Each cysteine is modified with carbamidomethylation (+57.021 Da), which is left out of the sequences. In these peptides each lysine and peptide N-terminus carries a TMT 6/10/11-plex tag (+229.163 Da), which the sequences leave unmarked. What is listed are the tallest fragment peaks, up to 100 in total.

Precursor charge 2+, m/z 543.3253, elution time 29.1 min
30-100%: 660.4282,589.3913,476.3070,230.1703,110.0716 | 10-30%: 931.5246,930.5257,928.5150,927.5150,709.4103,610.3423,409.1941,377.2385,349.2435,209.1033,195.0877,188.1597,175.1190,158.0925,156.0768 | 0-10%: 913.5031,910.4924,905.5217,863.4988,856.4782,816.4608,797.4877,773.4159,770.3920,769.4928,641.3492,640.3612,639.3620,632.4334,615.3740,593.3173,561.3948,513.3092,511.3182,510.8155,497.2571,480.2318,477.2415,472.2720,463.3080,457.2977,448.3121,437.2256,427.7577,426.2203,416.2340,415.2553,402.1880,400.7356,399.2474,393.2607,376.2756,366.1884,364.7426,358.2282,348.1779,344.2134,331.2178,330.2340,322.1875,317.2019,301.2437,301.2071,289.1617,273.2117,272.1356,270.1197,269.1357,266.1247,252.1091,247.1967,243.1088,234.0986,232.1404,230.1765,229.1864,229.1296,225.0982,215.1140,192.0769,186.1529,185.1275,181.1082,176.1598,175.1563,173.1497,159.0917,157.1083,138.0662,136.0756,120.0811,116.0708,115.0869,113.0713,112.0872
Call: FVLAHGGR (secure, 99%)
Monoisotopic mass: 1084.6345 Da | Explained intensity: 63% | Backbone bonds with an ion: 7 of 7 | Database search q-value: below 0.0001 | From protein: Bifunctional 3'-phosphoadenosine 5'-phosphosulfate synthase 2 (PAPSS2, O95340) | Species: Homo sapiens | Neutral mass: 1084.636 Da | Order taken from the database: none
Assigned peaks: 175.1190: y1 | 232.1404: y2 | 289.1617: y3 | 426.2203: y4 | 497.2571: y5 | 610.3423: y6 | 709.4103: y7 | 377.2385: b1 | 476.3070: b2 | 589.3913: b3 | 660.4282: b4 | 797.4877: b5 | 399.2474: b5²⁺ | 427.7577: b6²⁺ | 157.1083: y1-H2O | 158.0925: y1-NH3 | 215.1140: y2-NH3 | 272.1356: y3-NH3 | 409.1941: y4-NH3 | 480.2318: y5-NH3 | 593.3173: y6-NH3 | 349.2435: a1 | 448.3121: a2 | 561.3948: a3 | 632.4334: a4 | 769.4928: a5 | 181.1082: internal AH-CO | 185.1275: internal LA | 195.0877: internal HG | 209.1033: internal AH | 252.1091: internal HGG | 266.1247: internal AHG | 322.1875: internal LAH | 110.0716: immonium H | 112.0872: immonium R-NH3 | 120.0811: immonium F | 230.1703: tag ion

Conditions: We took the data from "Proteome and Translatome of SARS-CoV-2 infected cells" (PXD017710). The sample material stems from Homo sapiens. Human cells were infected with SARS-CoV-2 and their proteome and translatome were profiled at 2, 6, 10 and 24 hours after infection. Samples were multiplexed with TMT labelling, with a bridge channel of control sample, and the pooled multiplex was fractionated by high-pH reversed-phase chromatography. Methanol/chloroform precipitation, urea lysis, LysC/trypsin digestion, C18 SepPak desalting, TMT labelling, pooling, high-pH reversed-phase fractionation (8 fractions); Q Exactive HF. Sample conditions: run type: fraction series; material: cells; fraction: 7. The proteins underwent trypsin digestion. Mass spectrometer: Q Exactive HF. Fragmentation method: HCD.